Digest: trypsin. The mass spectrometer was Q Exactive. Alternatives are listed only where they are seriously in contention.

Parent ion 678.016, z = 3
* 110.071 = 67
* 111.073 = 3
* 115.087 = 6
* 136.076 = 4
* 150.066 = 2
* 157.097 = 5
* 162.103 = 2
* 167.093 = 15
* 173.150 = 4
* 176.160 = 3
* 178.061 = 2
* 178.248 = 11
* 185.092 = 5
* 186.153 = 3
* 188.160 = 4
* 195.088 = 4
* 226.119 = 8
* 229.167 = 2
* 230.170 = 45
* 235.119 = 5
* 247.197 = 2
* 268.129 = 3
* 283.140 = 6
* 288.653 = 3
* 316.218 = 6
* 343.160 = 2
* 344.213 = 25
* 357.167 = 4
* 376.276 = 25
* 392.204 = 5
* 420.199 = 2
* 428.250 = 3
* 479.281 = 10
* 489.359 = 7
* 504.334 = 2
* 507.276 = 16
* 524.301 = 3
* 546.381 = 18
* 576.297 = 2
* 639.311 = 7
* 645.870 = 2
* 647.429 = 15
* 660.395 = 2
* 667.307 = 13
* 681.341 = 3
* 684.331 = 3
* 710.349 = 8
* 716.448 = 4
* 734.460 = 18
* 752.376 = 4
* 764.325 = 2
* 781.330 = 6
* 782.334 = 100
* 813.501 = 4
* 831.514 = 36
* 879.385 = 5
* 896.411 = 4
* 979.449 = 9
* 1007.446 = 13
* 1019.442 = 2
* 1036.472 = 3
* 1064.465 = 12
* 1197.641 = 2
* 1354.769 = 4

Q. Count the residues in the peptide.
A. A total of 14 residues.

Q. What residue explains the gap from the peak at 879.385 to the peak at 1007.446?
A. For a gap of 128.061, the match is glutamine (Q), with residue mass 128.059.

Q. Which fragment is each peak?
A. 376.276 [y1], 489.359 [y2], 546.381 [y3], 647.429 [y4], 734.460 [y5], 831.514 [y6], 344.213 [b1], 507.276 [b2], 667.307 [b3], 782.334 [b4], 879.385 [b5], 1007.446 [b6], 1064.465 [b7], 716.448 [y5-H2O], 813.501 [y6-H2O], 764.325 [b4-H2O], 316.218 [a1], 479.281 [a2], 639.311 [a3], 979.449 [a6], 1036.472 [a7], 157.097 [PS-CO internal], 167.093 [GH-CO internal], 185.092 [PS internal], 195.088 [GH internal], 226.119 [PQ internal], 235.119 [HP internal], 283.140 [PQG internal], 343.160 [PSTG internal], 420.199 [PQGH internal], 110.071 [imm H], 136.076 [imm Y], 230.170 [tag ion], 111.073 [imm H 13C]

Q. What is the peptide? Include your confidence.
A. (tmt)-NYC(cam)DPQGHPSTGLK(tmt) - 99%

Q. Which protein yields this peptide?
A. Nibrin (NBN, O60934), residues 321 to 334.

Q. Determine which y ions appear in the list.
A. y1, y2, y3, y4, y5 and y6.

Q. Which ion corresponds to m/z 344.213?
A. m/z 344.213 is identified as b1, representing the first residue (N), charge 1+.

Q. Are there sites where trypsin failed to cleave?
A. None present.